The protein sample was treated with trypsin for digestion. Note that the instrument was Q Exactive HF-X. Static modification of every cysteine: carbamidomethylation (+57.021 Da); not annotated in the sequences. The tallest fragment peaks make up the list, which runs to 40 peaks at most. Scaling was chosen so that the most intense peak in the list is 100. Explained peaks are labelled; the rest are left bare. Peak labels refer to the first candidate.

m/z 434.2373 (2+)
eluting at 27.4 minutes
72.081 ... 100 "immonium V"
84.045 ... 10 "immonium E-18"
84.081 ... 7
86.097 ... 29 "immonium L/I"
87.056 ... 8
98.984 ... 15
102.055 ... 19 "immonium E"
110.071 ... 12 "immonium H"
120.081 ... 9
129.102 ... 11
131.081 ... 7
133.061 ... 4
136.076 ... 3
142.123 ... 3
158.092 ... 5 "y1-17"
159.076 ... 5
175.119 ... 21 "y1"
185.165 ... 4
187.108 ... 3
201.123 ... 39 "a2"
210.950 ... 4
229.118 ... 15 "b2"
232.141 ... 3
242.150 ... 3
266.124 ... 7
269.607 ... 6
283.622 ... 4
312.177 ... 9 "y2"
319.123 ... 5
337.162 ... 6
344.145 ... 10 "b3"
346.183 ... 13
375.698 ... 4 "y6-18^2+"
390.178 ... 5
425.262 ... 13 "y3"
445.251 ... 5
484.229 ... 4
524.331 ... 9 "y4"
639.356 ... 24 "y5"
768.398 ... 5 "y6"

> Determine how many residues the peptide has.
Peptide length = 7 residues.

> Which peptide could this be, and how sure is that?
VEDVLHR, 99%
Probably mixed in: HQAFENEVNGR (3+, m/z 434.21): y2 232.141, b2 266.124, b3 337.162, y3 346.183, y4 445.251, b4 484.229